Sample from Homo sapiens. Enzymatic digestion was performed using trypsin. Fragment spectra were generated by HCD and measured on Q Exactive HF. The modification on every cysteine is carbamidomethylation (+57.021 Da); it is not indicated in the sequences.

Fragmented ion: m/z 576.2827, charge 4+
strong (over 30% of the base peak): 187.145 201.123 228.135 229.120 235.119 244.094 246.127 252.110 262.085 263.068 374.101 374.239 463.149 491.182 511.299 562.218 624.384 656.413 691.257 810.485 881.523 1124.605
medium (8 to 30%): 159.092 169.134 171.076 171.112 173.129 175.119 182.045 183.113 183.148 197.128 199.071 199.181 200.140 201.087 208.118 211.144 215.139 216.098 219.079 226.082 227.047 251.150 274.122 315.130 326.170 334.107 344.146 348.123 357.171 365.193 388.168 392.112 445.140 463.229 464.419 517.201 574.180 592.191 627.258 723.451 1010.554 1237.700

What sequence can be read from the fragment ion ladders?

The precursor m/z of 576.2827 at charge 4+ translates to a neutral mass of 2301.102 Da.

y series, reading in from the C-terminus, initial value water plus a proton (19.018):
y? 374.239: +355.221 = a stretch of undetermined residues
y? 511.299: +137.060 = H
y? 624.384: +113.085 = L/I
y? 723.451: +99.067 = V
y? 810.485: +87.034 = S
y? 881.523: +71.038 = A
y? 1010.554: +129.031 = E
y? 1124.605: +114.051 = N
y? 1237.700: +113.095 = L/I
Spacing between the final y ion and MH+: 1064.41 = a stretch of undetermined residues

With a proton (1.007) as the starting point, the b ladder from the N-terminus reads:
b2 229.120: +228.113 = a mass that would fit D + L/I, or E + V, or M + P
b3 344.146: +115.026 = D
b4 491.182: +147.036 = M(+15.99)
b5 562.218: +71.036 = A
b6 691.257: +129.039 = E

The complement of y 1237.700 lies 374.16 from b 691.257: a stretch of undetermined residues

So far the sequence reads <gap 228.113>DM(ox)AE<gap 374.16>LNEASVLH<gap 355.221>, with masses in place of the unread parts. L stands for leucine or isoleucine, which have the same mass.

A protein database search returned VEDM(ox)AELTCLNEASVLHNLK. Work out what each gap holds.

Gap 228.113 -> VE (228.111)
Gap 374.16 -> LTC(cam) (374.162)
Gap 355.221 -> NLK (355.222)
Calculated mass 2301.098 Da; observed 2301.102 Da.

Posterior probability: 99%
Ion assignments:
m/z 201.123: a2
m/z 229.120: b2
m/z 315.130: int NEA
m/z 334.107: int DM(ox)A
m/z 344.146: b3
m/z 348.123: int M(ox)AE
m/z 365.193: int LHN
m/z 374.101: int EDM(ox)-18
m/z 374.239: y3
m/z 388.168: int CLN
m/z 392.112: int EDM(ox)
m/z 463.149: int EDM(ox)A
m/z 491.182: b4
m/z 511.299: y4
m/z 562.218: b5
m/z 624.384: y5
m/z 691.257: b6
m/z 723.451: y6
m/z 810.485: y7
m/z 881.523: y8
m/z 1010.554: y9
m/z 1124.605: y10
m/z 1237.700: y11